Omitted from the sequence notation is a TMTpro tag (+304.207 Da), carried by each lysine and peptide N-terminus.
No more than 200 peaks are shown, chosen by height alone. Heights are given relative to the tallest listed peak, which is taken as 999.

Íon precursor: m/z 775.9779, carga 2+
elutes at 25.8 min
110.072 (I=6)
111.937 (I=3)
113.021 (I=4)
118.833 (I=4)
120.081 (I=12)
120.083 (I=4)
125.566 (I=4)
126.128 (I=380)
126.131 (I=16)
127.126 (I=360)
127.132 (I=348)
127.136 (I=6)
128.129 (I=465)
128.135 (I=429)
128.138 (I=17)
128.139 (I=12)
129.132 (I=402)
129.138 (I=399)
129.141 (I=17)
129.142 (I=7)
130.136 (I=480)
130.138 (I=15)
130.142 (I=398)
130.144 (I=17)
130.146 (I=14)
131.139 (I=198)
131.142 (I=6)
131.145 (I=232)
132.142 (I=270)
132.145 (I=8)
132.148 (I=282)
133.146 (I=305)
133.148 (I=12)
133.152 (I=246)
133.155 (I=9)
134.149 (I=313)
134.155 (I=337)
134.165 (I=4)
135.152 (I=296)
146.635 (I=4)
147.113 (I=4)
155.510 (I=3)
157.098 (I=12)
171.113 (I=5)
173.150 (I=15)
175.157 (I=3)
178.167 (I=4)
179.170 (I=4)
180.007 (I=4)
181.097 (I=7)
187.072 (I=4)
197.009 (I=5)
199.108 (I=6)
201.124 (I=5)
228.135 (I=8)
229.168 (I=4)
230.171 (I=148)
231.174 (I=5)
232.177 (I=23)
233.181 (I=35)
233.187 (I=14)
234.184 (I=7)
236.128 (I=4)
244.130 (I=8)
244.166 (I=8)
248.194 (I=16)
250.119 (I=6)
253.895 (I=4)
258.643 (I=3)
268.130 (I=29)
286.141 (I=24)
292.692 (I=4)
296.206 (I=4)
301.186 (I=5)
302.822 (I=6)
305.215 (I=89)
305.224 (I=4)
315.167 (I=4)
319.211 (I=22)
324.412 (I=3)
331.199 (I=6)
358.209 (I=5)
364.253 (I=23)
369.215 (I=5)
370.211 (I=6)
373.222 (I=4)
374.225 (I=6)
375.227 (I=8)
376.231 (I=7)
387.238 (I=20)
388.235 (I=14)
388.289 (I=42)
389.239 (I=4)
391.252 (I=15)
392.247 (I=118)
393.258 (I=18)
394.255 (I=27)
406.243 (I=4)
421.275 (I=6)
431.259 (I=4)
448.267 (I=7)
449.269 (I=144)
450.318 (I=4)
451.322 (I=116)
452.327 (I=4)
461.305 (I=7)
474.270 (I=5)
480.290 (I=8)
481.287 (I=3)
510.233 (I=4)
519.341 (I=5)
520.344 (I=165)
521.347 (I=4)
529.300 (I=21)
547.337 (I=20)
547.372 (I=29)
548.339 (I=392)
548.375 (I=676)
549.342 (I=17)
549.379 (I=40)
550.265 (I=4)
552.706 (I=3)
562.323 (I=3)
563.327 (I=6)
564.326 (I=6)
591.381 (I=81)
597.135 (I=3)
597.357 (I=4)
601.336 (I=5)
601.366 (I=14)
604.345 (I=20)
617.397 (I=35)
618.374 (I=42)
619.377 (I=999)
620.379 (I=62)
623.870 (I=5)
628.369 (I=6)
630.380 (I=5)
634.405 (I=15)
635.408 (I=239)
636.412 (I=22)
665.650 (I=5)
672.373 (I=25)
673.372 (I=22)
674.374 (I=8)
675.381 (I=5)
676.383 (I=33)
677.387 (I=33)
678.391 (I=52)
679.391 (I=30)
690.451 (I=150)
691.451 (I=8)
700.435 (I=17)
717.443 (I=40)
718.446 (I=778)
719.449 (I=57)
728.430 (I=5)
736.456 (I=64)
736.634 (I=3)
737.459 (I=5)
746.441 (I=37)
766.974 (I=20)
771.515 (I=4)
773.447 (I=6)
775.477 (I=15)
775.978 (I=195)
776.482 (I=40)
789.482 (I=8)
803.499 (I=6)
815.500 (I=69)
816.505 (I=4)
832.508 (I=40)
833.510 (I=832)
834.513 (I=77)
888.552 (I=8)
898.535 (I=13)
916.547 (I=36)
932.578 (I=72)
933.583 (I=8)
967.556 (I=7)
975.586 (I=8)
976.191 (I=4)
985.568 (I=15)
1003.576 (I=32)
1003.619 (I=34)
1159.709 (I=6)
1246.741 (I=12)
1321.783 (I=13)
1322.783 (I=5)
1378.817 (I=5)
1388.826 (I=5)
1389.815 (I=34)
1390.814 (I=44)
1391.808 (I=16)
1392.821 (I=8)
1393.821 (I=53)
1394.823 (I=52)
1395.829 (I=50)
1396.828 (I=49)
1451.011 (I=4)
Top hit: SGVAVPTSPK - secure, 99%
Mods: only the fixed ones
Elemental formula: C57[13C]14H121N13[15N]4O20
Mass error: +5.6 ppm
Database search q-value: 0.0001
Source protein: Programmed cell death protein 4 (Pdcd4, Q61823)
Protein positions: 87-96
Precursor neutral mass: 1549.941 Da
Stretches of unproven order: none
Explained peaks: tag reporter 126.13, tag reporter 126.13, tag reporter 127.13, tag reporter 127.13, tag reporter 127.14, tag reporter 128.13, tag reporter 128.14, tag reporter 128.14, tag reporter 128.14, tag reporter 129.13, tag reporter 129.14, tag reporter 129.14, tag reporter 129.14, tag reporter 130.14, tag reporter 130.14, tag reporter 130.14, tag reporter 130.14, tag reporter 130.15, tag reporter 131.14, tag reporter 131.14, tag reporter 131.15, tag reporter 132.14, tag reporter 132.15, tag reporter 132.15, tag reporter 133.15, tag reporter 133.15, tag reporter 133.15, tag reporter 133.16, tag reporter 134.15, tag reporter 134.16, tag reporter 135.15, internal-GV 157.10, internal-VA 171.11, internal-PT-H2O 181.10, internal-PT 199.11, internal-GVA 228.14, internal-PTS-H2O 268.13, internal-PTS 286.14, intact tag 305.22, a_1 364.25, internal-AVPT 369.22, b_1 392.25, a_2 421.28, b_2-H2O 431.26, b_2 449.27, y_1 451.32, y_1 13C 452.33, a_3 520.34, a_3 13C 521.35, b_3 548.34, y_2 548.38, b_3 13C 549.34, y_2 13C 549.38, a_4 591.38, b_4-H2O 601.37, y_3-H2O 617.40, b_4 619.38, b_4 13C 620.38, y_3 635.41, y_3 13C 636.41, a_5 690.45, a_5 13C 691.45, b_5-H2O 700.44, b_5 718.45, b_5 13C 719.45, y_4 736.46, y_4 13C 737.46, parent-H2O++ 766.97, parent++ 775.98, parent++ 13C 776.48, b_6 815.50, b_6 13C 816.51, y_5 833.51, y_5 13C 834.51, a_7 888.55, b_7-H2O 898.54, b_7 916.55, y_6 932.58, y_6 13C 933.58, a_8 975.59, b_8-H2O 985.57, b_8 1003.58, y_7 1003.62, y_9 1159.71

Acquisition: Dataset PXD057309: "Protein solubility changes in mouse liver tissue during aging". Origin (species): Mus musculus. The study examines how protein solubility changes in mouse liver with age, profiling soluble and insoluble (insolubilome) protein fractions. Liver tissue fractions from mice of different ages were TMT 18-plex labelled, pooled and fractionated, so each run holds all conditions. Experimental condition: run type: fraction series; material: liver; fraction: 48. Protein digestion was performed with trypsin. Instrument: Orbitrap Exploris 480 (fragmentation by HCD).